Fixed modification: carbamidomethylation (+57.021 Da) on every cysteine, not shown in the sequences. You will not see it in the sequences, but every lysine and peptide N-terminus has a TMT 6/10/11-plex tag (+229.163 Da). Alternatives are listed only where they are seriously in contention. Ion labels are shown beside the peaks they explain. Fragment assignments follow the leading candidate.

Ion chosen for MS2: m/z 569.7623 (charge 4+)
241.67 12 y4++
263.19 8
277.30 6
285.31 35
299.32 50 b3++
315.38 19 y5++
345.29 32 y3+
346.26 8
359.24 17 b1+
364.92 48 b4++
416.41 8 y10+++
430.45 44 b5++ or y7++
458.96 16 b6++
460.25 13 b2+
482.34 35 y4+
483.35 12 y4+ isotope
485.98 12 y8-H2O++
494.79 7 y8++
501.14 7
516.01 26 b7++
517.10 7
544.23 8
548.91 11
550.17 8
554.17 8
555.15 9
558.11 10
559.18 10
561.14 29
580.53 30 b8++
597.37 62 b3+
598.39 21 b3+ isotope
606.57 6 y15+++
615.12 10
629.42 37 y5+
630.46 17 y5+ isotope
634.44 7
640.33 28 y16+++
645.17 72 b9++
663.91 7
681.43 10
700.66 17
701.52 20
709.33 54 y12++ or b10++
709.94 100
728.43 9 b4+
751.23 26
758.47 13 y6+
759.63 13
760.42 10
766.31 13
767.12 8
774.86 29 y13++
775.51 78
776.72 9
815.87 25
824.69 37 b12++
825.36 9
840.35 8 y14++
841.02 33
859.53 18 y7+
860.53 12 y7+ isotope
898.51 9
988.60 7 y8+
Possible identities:
1. ETHMMGNEEETEFHGLR, probability 0.99
Formula: C92[13C]4H147N26[15N]O33S2 | Calculated monoisotopic mass: 2275.0201 Da | Cleavages seen: 13 of 16 | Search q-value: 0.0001 | From protein: Ribosomal oxygenase 2 (RIOX2, Q8IUF8)

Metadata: Sample from Homo sapiens. Conditions of this sample: run type: fraction series; strain: Jurkat; material: cells; health: T-cell acute lymphoblastic leukemia cell line; time: 4 hours; tmt channels: vehicle (DMSO) x3, ALV1 1 µM, ALV2 1 µM; fraction: 14. The digest was prepared with trypsin. MS instrument: Orbitrap Fusion Lumos | fragmentation: CID. MS2 resolution: low (0.5 m/z tolerance).